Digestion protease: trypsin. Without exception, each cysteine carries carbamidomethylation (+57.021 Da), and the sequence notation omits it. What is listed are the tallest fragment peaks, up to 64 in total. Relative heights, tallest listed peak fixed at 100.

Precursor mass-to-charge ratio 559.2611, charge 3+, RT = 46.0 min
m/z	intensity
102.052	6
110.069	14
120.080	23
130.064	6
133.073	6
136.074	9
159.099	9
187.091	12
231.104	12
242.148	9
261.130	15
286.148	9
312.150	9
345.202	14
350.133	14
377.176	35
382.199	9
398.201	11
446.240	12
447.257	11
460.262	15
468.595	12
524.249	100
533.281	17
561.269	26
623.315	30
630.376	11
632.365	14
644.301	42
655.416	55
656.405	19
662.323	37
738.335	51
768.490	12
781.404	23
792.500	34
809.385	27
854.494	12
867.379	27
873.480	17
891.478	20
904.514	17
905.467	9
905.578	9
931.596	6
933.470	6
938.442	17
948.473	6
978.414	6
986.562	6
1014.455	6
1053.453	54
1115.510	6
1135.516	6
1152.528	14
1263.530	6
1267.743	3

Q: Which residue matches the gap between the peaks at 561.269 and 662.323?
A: Here the gap is 101.054, a match for threonine (T) with its residue mass of 101.048.

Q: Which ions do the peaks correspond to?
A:
  377.176 y3
  524.249 y4
  623.315 y5
  738.335 y6
  867.379 y7
  1014.455 y8
  1115.510 y9
  561.269 b4
  662.323 b5
  809.385 b6
  938.442 b7
  1053.453 b8
  1152.528 b9
  1135.516 b9-NH3
  533.281 a4
  350.133 internal-FSD
  120.080 Imm-F

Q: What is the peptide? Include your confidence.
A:
#1 RFQETFEDVFSDR (confidence 0.99)

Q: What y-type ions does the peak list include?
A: y3, y4, y5, y6, y7, y8 and y9.